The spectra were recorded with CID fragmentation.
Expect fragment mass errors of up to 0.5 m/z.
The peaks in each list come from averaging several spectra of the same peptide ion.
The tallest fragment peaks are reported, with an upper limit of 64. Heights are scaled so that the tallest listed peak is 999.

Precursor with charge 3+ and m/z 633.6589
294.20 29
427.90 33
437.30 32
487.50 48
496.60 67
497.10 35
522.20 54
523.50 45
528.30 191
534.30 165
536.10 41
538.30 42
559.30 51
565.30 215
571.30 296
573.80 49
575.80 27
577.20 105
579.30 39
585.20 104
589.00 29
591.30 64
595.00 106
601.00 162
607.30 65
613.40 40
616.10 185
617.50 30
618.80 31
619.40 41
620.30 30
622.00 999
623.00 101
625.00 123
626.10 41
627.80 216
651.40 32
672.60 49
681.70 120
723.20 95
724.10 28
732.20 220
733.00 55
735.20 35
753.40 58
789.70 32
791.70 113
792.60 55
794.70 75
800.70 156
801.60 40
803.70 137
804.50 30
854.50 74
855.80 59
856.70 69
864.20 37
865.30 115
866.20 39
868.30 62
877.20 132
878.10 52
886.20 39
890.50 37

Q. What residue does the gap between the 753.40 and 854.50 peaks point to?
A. The residue mass of threonine (T) is 101.05, which matches the gap of 101.10.

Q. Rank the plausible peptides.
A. VAEHTLGTVHTHNAHFK, probability 0.99

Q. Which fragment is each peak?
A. {"294.20": "y2", "437.30": "b4", "534.30": "y14+++", "538.30": "b5", "577.20": "y15+++", "585.20": "b16+++", "601.00": "y16+++", "616.10": "y5 or y11-H2O++", "625.00": "y11++", "627.80": "p-H2O+++", "651.40": "b6", "681.70": "y12++", "732.20": "y13++", "753.40": "y6", "800.70": "y14++", "803.70": "b15++", "854.50": "y7", "865.30": "y15++", "877.20": "b16++"}

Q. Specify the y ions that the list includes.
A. y2, y6, y7, y11, y12, y13, y14, y15 and y16.